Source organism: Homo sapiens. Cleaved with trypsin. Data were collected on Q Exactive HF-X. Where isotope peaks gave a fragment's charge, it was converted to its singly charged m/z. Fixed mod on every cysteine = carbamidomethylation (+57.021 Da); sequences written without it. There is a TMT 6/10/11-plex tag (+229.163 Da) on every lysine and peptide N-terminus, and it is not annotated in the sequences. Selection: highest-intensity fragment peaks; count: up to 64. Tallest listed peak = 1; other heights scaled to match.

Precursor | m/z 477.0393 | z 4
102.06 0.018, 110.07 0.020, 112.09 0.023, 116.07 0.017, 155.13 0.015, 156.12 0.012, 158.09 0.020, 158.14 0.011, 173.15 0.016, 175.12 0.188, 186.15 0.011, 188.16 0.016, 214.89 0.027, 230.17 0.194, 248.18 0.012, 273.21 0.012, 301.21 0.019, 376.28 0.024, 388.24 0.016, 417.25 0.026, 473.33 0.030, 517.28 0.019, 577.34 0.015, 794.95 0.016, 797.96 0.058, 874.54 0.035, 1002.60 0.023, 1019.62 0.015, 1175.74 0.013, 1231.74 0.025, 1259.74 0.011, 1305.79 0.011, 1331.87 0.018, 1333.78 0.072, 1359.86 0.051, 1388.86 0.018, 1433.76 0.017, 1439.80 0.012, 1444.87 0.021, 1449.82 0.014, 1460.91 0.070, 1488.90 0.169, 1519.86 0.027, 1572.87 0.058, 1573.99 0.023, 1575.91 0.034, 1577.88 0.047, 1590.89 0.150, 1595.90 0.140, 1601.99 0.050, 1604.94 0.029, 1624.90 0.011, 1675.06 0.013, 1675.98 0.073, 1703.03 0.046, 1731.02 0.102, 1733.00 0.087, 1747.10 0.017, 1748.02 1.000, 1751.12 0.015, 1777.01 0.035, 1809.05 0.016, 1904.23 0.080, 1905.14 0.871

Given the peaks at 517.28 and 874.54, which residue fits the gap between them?
That is a gap of 357.26, so it matches lysine (K) with a TMT 6/10/11-plex tag (residue mass 357.26).

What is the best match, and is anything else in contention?
ASEKQKEIER (0.99)

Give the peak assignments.
175.12 is y1 +R, 417.25 is y3 +IE, 1388.86 is y7, 1604.94 is y9 +SE, 301.21 is b1 +A, 388.24 is b2 +S, 517.28 is b3 +E, 874.54 is b4 +K, 1002.60 is b5 +Q, 1359.86 is b6 +K, 1488.90 is b7 +E, 1601.99 is b8 +I, 1731.02 is b9 +E, 158.09 is y1-NH3, 273.21 is a1, 1331.87 is a6, 1460.91 is a7, 1573.99 is a8, 1703.03 is a9, 1905.14 is p, 102.06 is E immonium, 112.09 is R-NH3 immonium, 230.17 is whole tag